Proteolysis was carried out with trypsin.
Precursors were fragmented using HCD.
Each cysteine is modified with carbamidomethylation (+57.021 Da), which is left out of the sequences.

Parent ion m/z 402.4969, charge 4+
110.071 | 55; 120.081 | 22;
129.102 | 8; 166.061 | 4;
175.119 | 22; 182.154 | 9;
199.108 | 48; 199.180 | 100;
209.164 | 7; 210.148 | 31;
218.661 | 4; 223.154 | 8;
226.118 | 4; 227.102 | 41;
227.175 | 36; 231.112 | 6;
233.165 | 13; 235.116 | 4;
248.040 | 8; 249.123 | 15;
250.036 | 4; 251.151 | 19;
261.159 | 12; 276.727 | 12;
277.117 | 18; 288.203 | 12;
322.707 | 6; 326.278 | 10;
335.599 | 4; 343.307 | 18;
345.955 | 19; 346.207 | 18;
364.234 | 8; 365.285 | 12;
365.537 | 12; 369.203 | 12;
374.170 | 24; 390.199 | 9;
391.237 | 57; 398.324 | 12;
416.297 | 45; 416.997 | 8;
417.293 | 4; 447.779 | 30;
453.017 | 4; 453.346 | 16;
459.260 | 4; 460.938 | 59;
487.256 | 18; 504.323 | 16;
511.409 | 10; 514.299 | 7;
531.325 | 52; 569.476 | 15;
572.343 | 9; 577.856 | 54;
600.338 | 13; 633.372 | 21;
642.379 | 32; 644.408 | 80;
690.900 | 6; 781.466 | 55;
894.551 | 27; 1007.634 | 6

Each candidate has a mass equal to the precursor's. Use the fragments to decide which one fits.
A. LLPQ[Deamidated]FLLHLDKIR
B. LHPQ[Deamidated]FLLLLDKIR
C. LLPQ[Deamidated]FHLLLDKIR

Option A, LLPQ[Deamidated]FLLHLDKIR. Count the b and y ions that match: 19 for A, 8 for B and 15 for C.

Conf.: confident
Explained peaks: 110.07 imm. H | 120.08 imm. F | 175.12 y1 | 199.11 int. PQ[Deamidated]-CO | 199.18 a2 | 209.16 b2-H2O | 223.15 int. LH-CO | 227.10 int. PQ[Deamidated] | 227.18 b2 | 249.12 int. Q[Deamidated]F-CO | 251.15 int. LH | 261.16 y6+++ | 277.12 int. Q[Deamidated]F | 288.20 y2 | 322.71 y5++ | 345.96 y11++++ | 346.21 y11++++ 13C | 364.23 int. LLH | 374.17 int. PQ[Deamidated]F | 390.20 int. Q[Deamidated]FL | 391.24 y6++ | 416.30 y3 | 447.78 y7++ | 460.94 y11+++ | 487.26 int. LPQ[Deamidated]F | 504.32 y8++ | 514.30 y4-NH3 | 531.33 y4 | 572.34 a5 | 577.86 y9++ | 600.34 b5 | 633.37 y10-H2O++ | 642.38 y10++ | 644.41 y5 | 690.90 y11++ | 781.47 y6 | 894.55 y7 | 1007.63 y8